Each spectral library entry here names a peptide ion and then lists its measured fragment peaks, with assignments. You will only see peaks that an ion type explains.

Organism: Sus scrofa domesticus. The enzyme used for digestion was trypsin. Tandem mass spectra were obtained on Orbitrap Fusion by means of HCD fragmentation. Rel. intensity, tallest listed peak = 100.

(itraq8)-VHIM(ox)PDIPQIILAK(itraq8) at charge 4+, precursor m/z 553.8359
	pico 198.124 intens. 10 <int. PQ-28>
	pico 213.087 intens. 9 <int. PD>
	pico 226.119 intens. 53 <int. PQ>
	pico 326.171 intens. 9 <int. PDI>
	pico 327.714 intens. 7 <b(3)^2>
	pico 339.203 intens. 9 <int. IPQ>
	pico 401.231 intens. 37 <b(4)^2>
	pico 404.277 intens. 16 <b(1)>
	pico 451.313 intens. 58 <y(1)>
	pico 507.271 intens. 95 <b(6)^2>
	pico 522.351 intens. 61 <y(2)>
	pico 541.336 intens. 21 <b(2)>
	pico 563.813 intens. 100 <b(7)^2>
	pico 612.341 intens. 12 <b(8)^2>
	pico 635.435 intens. 40 <y(3)>
	pico 654.420 intens. 17 <b(3)>
	pico 676.370 intens. 20 <b(9)^2>
	pico 748.520 intens. 10 <y(4)>
	pico 801.455 intens. 28 <b(4)>
	pico 1013.536 intens. 14 <b(6)>
	pico 1062.621 intens. 7 <b(7)-64>
	pico 1126.620 intens. 30 <b(7)>
Match probability: 0.99

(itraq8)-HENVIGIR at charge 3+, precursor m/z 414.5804
	pico 110.071 intens. 100 <immonium H>
	pico 158.094 intens. 10 <y(1)-17>
	pico 175.119 intens. 34 <y(1)>
	pico 221.637 intens. 26 <b(1)^2>
	pico 286.158 intens. 15 <b(2)^2>
	pico 328.199 intens. 11 <y(3)-17>
	pico 343.181 intens. 12 <b(3)^2>
	pico 345.224 intens. 16 <y(3)>
	pico 442.266 intens. 16 <b(1)>
	pico 458.309 intens. 18 <y(4)>
	pico 671.419 intens. 10 <y(6)>
Match probability: 0.99

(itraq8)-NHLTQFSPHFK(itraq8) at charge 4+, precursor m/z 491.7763
	pico 110.072 intens. 79 <immonium H>
	pico 207.125 intens. 11 <int. PH-28>
	pico 230.113 intens. 21 <int. TQ>
	pico 235.120 intens. 18 <int. PH>
	pico 278.658 intens. 32 <b(2)^2>
	pico 335.201 intens. 8 <b(3)^2>
	pico 368.225 intens. 18 <y(3)^2>
	pico 376.720 intens. 12 <b(4)-18^2>
	pico 385.725 intens. 10 <b(4)^2>
	pico 416.751 intens. 9 <y(4)^2>
	pico 419.251 intens. 100 <b(1)>
	pico 440.749 intens. 12 <b(5)-18^2>
	pico 441.245 intens. 9 <b(5)-17^2>
	pico 449.754 intens. 17 <b(5)^2>
	pico 451.314 intens. 38 <y(1)>
	pico 528.314 intens. 16 <a(2)>
	pico 539.283 intens. 10 <b(2)-17>
	pico 556.310 intens. 28 <b(2)>
	pico 598.383 intens. 38 <y(2)>
	pico 735.442 intens. 12 <y(3)>
	pico 832.494 intens. 12 <y(4)>
Match probability: 0.99